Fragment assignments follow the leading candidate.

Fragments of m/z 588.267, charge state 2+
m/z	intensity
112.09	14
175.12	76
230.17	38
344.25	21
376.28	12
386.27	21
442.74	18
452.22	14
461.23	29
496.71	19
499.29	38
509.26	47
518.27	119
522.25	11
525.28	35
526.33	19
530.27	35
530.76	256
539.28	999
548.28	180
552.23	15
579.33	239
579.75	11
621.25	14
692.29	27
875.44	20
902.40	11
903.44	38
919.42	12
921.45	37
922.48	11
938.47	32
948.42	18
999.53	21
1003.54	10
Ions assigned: {"precursor-H3PO4++": 539.28, "y1": 175.12, "intact tag": 230.17, "b6-H3PO4": 903.44, "y6-H3PO4": 692.29, "b1": 386.27, "b3-H3PO4": 526.33, "y4": 552.23, "y5-H3PO4": 621.25, "R-NH3 immonium": 112.09, "b6-H3PO4++": 452.22, "precursor-NH3++": 579.75}
Candidate peptides: {"(tmt)-RAS(ph)C(mmts)VER": "99%"}
PTMs: a TMT 6/10/11-plex tag on the N-terminus, phosphorylation on S3 and methylthio (MMTS) blocking on C4; Formula: C40[13C]4H80N14[15N]O16PS2; Protein match: Cordon-bleu protein-like 1 (Cobll1, Q3UMF0)

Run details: Taxonomy: Mus musculus. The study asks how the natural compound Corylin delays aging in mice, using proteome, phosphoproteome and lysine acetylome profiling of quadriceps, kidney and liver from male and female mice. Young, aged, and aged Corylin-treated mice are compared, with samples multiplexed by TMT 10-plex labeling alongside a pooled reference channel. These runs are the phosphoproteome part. Peptides were produced with trypsin as the protease. Instrument used: Orbitrap Fusion Lumos.